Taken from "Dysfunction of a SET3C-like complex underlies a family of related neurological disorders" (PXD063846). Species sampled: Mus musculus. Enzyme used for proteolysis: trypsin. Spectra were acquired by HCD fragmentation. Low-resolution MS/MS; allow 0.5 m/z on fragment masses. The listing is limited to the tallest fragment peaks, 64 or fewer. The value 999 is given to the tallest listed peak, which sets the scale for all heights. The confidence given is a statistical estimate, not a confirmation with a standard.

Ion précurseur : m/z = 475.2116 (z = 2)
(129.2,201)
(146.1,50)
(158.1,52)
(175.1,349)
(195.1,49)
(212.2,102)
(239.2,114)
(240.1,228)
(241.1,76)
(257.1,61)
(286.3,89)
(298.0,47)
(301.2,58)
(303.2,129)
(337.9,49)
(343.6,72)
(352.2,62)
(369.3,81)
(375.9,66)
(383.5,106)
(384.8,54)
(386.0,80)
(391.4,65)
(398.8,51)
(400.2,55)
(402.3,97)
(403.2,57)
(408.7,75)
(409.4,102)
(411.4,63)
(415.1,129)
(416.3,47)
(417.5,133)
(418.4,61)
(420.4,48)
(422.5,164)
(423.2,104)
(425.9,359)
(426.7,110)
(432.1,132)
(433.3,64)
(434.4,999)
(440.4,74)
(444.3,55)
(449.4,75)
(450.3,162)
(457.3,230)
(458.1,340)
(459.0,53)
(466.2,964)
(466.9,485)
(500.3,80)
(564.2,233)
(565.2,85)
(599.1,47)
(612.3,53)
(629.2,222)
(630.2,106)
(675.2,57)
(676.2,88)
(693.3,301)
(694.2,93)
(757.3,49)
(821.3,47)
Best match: QQENM(ox)QR
Chance of being right: 0.99
Molecular formula: C35H60N14O15S
Theoretical neutral mass: 948.4083 Da
Backbone bonds with an ion: 6 of 6
Precursor neutral mass: 948.409 Da
Order taken from the database: none
Fragment matches:
175.1 → y1
303.2 → y2
450.3 → y3
564.2 → y4
693.3 → y5
821.3 → y6
257.1 → b2
386.0 → b3
500.3 → b4
158.1 → y1-NH3
432.1 → y3-H2O
675.2 → y5-H2O
402.3 → y6-H2O++
239.2 → b2-H2O
240.1 → b2-NH3
369.3 → b3-NH3
629.2 → b5-H2O
757.3 → b6-H2O
466.2 → p-H2O++
565.2 → y4 isotope
694.2 → y5 isotope